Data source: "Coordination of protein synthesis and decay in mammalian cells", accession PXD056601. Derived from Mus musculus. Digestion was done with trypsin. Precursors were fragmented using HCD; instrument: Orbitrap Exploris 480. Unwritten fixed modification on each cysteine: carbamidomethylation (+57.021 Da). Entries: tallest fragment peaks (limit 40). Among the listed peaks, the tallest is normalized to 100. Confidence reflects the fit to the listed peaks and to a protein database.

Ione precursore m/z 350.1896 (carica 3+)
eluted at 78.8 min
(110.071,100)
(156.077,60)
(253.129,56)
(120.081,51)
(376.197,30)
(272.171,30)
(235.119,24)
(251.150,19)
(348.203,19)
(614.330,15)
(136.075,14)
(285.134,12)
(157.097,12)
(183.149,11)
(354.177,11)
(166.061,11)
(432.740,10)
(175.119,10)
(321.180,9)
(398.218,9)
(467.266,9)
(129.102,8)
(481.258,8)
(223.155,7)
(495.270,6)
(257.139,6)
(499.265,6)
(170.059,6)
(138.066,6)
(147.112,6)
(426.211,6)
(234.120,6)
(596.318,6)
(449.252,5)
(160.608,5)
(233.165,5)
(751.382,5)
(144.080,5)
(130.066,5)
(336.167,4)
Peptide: SPLHFLTPH (secure, 99%)
Mods: none; Molecular formula: C50H73N13O12; Share of listed intensity explained: 79%; Protein: RNA ligase 1 (Rlig1, Q8BHN7); Cleavage: one end was not made by the enzyme; Order not fixed by the main ion series: none
Fragment assignments: 156.077 is y1; 253.129 is y2; 354.177 is y3; 467.266 is y4; 614.330 is y5; 751.382 is y6; 376.197 is y6^2; 432.740 is y7^2; 321.180 is y8^3; 138.066 is y1-H2O; 235.119 is y2-H2O; 336.167 is y3-H2O; 449.252 is y4-H2O; 596.318 is y5-H2O; 157.097 is a2; 223.155 is int(LH-CO); 251.150 is int(LH); 257.139 is int(HF-CO); 285.134 is int(HF); 348.203 is int(PLH); 398.218 is int(LHF); 495.270 is int(PLHF); 499.265 is int(HFLT); 110.071 is immonium H; 120.081 is immonium F